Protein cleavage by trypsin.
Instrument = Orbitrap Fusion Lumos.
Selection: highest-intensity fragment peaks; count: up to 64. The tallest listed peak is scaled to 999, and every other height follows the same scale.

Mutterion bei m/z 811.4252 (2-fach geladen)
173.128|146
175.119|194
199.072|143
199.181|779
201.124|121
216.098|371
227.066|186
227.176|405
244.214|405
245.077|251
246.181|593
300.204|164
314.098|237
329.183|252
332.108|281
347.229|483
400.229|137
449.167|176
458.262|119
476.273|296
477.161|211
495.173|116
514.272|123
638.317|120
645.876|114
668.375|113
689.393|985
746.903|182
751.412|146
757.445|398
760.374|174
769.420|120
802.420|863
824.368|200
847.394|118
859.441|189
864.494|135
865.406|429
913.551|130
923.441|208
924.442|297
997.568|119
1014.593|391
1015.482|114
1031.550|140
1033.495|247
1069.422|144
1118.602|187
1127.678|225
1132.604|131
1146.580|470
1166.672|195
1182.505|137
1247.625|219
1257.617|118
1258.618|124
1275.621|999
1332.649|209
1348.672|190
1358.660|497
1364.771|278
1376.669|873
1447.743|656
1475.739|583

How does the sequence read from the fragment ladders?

A neutral mass of 1620.836 Da follows from the precursor at m/z 811.4252 with charge 2+.

y ladder as read from the C-terminus, with water plus a proton (19.018) as the base:
y2 246.181: +227.163 = possibly K + V
y3 347.229: +101.048 = T
y4 476.273: +129.044 = E
y 757.445: +281.172 = an unread stretch
y 913.551: +156.106 = R
y 1014.593: +101.042 = T
y 1127.678: +113.085 = L/I
From the end of the y ladder to the whole peptide (MH+): 494.17 = an unread stretch

We read the b series from the N-terminus, starting from a proton (1.007):
b2 245.077: +244.070 = possibly D + E, or M(+15.99) + P
b3 332.108: +87.031 = S
b4 495.173: +163.065 = Y
b 865.406: +370.233 = an unread stretch
b 1033.495: +168.089 = possibly A + P
b 1146.580: +113.085 = L/I
b 1275.621: +129.041 = E
b 1376.669: +101.048 = T
b 1475.739: +99.070 = V
Step from the final b ion to the whole peptide (MH+ - H2O): 128.09 = K

Sequence with mass gaps: <gap 244.070>SYLTR<gap 168.089>LETVK. L = Leu or Ile.

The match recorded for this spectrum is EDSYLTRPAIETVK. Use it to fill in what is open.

244.070 Da is ED, whose residues add up to 244.070.
168.089 Da is PA, whose residues add up to 168.090.
The whole peptide comes to 1620.836 Da, against 1620.836 measured.

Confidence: almost certain
Peak assignments:
| m/z | ion |
|---|---|
| 173.13 | internal-TV-CO |
| 201.12 | internal-TV |
| 227.07 | b2-H2O |
| 245.08 | b2 |
| 246.18 | y2 |
| 314.10 | b3-H2O |
| 332.11 | b3 |
| 347.23 | y3 |
| 458.26 | y4-H2O |
| 476.27 | y4 |
| 477.16 | b4-H2O |
| 495.17 | b4 |
| 638.32 | b11++ |
| 645.88 | y11++ |
| 689.39 | y12++ |
| 746.90 | y13++ |
| 757.45 | y7 |
| 802.42 | precursor-H2O++ |
| 847.39 | b7-H2O |
| 865.41 | b7 |
| 913.55 | y8 |
| 997.57 | y9-NH3 |
| 1014.59 | y9 |
| 1015.48 | b9-H2O |
| 1033.50 | b9 |
| 1127.68 | y10 |
| 1146.58 | b10 |
| 1247.63 | a11 |
| 1257.62 | b11-H2O |
| 1258.62 | b11-H2O isotope |
| 1275.62 | b11 |
| 1348.67 | a12 |
| 1358.66 | b12-H2O |
| 1376.67 | b12 |
| 1447.74 | a13 |
| 1475.74 | b13 |
Looks chimeric with: LIVEESKEDDM[Oxidation]SIVYM[Oxidation]NPQR, 3+, precursor 810.05. Ions: y1 175.12, b2 227.18, y3 400.23, y4 514.27, y6 824.37, y7 923.44